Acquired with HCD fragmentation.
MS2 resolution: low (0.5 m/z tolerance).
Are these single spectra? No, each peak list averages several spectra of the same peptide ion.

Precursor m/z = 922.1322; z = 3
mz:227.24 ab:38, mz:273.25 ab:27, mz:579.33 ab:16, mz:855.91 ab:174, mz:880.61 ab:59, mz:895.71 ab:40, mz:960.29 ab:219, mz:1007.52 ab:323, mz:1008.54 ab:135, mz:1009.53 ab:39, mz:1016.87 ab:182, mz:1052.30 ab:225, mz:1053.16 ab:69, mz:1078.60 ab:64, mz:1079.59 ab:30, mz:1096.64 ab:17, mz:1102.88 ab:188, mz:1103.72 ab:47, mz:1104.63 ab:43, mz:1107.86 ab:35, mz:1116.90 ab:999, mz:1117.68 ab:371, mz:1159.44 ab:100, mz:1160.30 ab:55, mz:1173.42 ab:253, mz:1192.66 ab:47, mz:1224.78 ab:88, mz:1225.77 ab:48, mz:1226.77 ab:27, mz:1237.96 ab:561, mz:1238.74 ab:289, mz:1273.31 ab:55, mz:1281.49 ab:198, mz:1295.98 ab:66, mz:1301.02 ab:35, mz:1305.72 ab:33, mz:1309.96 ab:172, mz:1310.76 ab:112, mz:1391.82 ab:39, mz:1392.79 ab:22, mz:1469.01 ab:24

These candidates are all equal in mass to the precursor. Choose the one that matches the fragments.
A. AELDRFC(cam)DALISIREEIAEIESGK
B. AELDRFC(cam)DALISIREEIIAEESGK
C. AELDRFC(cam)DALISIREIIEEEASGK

A, AELDRFC(cam)DALISIREEIAEIESGK.

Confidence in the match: high
Fragment ions:
855.91: y22^3+
1007.52: b8
1078.60: b9
1391.82: b12
895.71: b15^2+
960.29: b16^2+
1052.30: b18^2+
1116.90: b19^2+
1237.96: b21^2+
1281.49: b22^2+
1309.96: b23^2+
273.25: y3-H2O
1016.87: b17^2+ or y18^2+
1173.42: b20^2+ or b10-H2O
1008.54: b8 isotope
1079.59: b9 isotope
1392.79: b12 isotope